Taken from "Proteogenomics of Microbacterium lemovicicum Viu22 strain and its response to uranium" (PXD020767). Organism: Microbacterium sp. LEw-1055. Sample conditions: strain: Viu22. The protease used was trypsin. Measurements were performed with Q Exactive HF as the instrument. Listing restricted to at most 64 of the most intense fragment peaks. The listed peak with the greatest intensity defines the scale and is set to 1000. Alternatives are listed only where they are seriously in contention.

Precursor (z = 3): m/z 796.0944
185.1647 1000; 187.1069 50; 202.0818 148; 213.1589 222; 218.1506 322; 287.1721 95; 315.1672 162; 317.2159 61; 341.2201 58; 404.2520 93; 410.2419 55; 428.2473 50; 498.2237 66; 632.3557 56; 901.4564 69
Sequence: LVSGGLLLQDADRFPGDIDSVAK [90%]
Formula: C105H172N28O35 | Calculated mass: 2385.2540 Da | Error: +3.1 ppm | Matched intensity: 87% | Bonds covered: 6 of 22
Ions assigned: 185.1647 [a2] | 187.1069 [internal-VS] | 202.0818 [internal-SGG] | 213.1589 [b2] | 218.1506 [y2] | 315.1672 [internal-SGGL] | 317.2159 [y3] | 404.2520 [y4] | 632.3557 [y6] | 901.4564 [y9]